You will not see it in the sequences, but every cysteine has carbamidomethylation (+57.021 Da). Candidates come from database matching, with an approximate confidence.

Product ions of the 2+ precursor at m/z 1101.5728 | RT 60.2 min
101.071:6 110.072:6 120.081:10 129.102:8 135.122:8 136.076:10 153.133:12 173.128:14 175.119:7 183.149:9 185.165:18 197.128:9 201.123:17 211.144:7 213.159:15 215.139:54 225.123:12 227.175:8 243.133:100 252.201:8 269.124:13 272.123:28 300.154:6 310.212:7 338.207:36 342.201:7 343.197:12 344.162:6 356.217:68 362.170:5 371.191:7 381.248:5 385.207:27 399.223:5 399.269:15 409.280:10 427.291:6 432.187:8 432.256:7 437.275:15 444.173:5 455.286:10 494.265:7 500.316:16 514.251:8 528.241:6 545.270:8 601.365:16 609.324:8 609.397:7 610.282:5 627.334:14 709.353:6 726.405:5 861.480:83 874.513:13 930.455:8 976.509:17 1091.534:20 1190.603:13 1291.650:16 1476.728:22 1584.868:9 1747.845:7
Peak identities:
101.07 Q immonium
120.08 F immonium
135.12 y1-H2O
136.08 Y immonium
153.13 y1
173.13 int(TV-CO)
185.17 int(LV-CO)
201.12 int(TV)
213.16 int(LV)
215.14 a2
225.12 b2-H2O
227.18 int(IL)
243.13 b2
252.20 y2
272.12 int(VGD)
338.21 b3-H2O
344.16 int(PYT-H2O)
356.22 b3
362.17 int(PYT)
371.19 int(VGDV)
385.21 int(LVGD)
399.27 y3
427.29 a4
437.28 b4-H2O
455.29 b4
500.32 y4
601.37 y5
609.32 b6-H2O
610.28 int(PYTTF)
627.33 b6
709.35 int(PYTTFV)
726.41 b7
861.48 y7
976.51 y8
1091.53 y9
1190.60 y10
1291.65 y11
1476.73 y13
1747.85 y16
Assignment: EILVGDVGQTVDDPYTTFVK(+6.02)
Estimated confidence: 0.99
Not ruled out: nothing close
Chemical formula: C93[13C]6H154N22O34
Precursor error: +5.1 ppm
Explained intensity: 79%
Protein match: Cofilin-1 (Cfl1, P18760)
Location: 54-73
Organism: Mus musculus
Precursor neutral mass: 2201.131 Da
Residues the ladder does not order: E1-I2, G5-D6, G8-Q9, P14-Y15

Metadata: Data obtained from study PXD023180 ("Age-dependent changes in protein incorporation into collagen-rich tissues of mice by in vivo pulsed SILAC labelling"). The origin of the sample is Mus musculus. Conditions of this sample: treatment: pulsed SILAC heavy lysine diet. Peptides were produced with trypsin as the protease. For these spectra the fragmentation method was HCD.